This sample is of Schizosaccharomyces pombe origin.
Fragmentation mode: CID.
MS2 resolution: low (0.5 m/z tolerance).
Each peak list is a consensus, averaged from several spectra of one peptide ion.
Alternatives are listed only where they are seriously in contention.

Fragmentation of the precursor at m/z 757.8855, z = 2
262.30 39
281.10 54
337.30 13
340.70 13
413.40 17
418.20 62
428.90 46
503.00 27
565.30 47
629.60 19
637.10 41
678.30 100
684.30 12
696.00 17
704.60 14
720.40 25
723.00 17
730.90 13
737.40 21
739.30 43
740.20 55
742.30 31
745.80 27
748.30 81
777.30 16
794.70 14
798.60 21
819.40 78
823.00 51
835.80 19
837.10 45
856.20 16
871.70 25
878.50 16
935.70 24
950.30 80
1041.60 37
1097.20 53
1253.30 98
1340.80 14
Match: E(-18.01)QSFYTVLFGVSR
P(correct): 99%
Mods: cyclisation to pyroglutamate on E1 | Formula: C71H103N17O20 | Theoretical neutral mass: 1513.7565 Da | Intensity explained: 44% | Bonds covered: 7 of 12 | Protein match: Probable citrate synthase, mitochondrial (cit1, Q10306) | Location: 435-447 | Protein's organism: Schizosaccharomyces pombe
Peak annotations:
262.30 39 y2
281.10 54 unknown
337.30 13 unknown
340.70 13 unknown
413.40 17 unknown
418.20 62 y4
428.90 46 unknown
503.00 27 unknown
565.30 47 y5
629.60 19 unknown
637.10 41 b5
678.30 100 y6
684.30 12 unknown
696.00 17 unknown
704.60 14 unknown
720.40 25 unknown
723.00 17 unknown
730.90 13 unknown
737.40 21 unknown
739.30 43 unknown
740.20 55 unknown
742.30 31 unknown
745.80 27 unknown
748.30 81 unknown
777.30 16 y7
794.70 14 unknown
798.60 21 unknown
819.40 78 unknown
823.00 51 unknown
835.80 19 unknown
837.10 45 b7
856.20 16 unknown
871.70 25 unknown
878.50 16 y8
935.70 24 unknown
950.30 80 b8
1041.60 37 y9
1097.20 53 b9
1253.30 98 b11
1340.80 14 unknown